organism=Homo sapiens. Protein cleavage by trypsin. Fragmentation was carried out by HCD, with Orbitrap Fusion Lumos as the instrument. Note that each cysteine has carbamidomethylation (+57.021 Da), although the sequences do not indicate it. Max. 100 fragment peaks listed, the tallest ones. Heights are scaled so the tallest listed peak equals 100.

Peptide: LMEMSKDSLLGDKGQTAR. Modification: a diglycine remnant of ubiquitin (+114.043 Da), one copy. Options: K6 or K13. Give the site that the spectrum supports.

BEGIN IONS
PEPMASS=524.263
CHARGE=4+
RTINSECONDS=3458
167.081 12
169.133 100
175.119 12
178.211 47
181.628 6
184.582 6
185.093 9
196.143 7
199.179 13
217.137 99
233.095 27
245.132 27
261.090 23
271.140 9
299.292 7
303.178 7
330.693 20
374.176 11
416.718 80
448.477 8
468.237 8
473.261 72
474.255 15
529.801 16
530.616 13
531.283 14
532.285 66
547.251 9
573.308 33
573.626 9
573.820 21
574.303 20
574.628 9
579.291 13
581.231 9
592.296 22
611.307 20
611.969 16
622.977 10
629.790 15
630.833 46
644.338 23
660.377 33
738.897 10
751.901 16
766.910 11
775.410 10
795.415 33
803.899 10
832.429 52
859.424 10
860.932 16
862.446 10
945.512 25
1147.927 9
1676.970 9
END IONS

K6 is the site: LMEMSK(gg)DSLLGDKGQTAR. Judged by y8++ at 416.718, y9++ at 473.261 and y8 at 832.429, the fit is to K6 and not to K13.

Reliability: very high
Identified fragments: 175.119 y1; 217.137 a2; 233.095 internal-ME-CO; 245.132 b2; 261.090 internal-ME; 330.693 y6++; 374.176 b3; 416.718 y8++; 473.261 y9++; 529.801 y10++; 530.616 y14+++; 532.285 y5; 574.303 y15+++; 630.833 y12++; 660.377 y6; 751.901 y13++; 775.410 y7; 795.415 y14++; 832.429 y8; 860.932 y15++; 945.512 y9